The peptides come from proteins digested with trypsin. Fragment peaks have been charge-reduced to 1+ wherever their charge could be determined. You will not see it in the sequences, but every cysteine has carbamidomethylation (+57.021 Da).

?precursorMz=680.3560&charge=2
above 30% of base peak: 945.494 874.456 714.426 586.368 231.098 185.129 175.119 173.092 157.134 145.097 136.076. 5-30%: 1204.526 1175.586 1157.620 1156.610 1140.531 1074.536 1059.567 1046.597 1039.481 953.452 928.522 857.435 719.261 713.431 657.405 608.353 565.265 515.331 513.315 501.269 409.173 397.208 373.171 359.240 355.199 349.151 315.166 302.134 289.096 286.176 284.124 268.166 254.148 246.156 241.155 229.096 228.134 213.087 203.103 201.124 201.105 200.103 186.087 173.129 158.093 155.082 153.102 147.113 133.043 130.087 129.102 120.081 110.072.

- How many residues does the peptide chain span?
  14 residues in total.

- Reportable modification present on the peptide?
  Nope.

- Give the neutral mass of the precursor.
  The neutral mass is 1358.697 Da, from (m/z − 1.00728) × 2.

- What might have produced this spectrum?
  LATEACGAAGVLAR
ID confidence: 0.99

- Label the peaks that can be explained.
  - immonium C(cam), 133.04
- int. AT-CO, 145.10
- int. AT-H2O, 155.08
- a_2, 157.13
- y_1-NH3, 158.09
- int. AT, 173.09
- y_1, 175.12
- b_2, 185.13
- int. GAA, 200.10
- int. TE-CO, 203.10
- int. TE-H2O, 213.09
- int. AGV, 228.13
- int. TE, 231.10
- y_2, 246.16
- b_3-H2O, 268.17
- int. ATE-H2O, 284.12
- b_3, 286.18
- int. ACG, 289.10
- int. ATE, 302.13
- y_3, 359.24
- int. ATEA, 373.17
- b_4-H2O, 397.21
- y_5, 515.33
- y_6, 586.37
- y_7, 657.41
- y_8, 714.43
- y_9-NH3, 857.44
- y_9, 874.46
- y_10, 945.49
- y_11, 1074.54
- y_12, 1175.59

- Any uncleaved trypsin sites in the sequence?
  No site was missed.

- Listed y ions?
  y1, y2, y3, y5, y6, y7, y8, y9, y10, y11 and y12.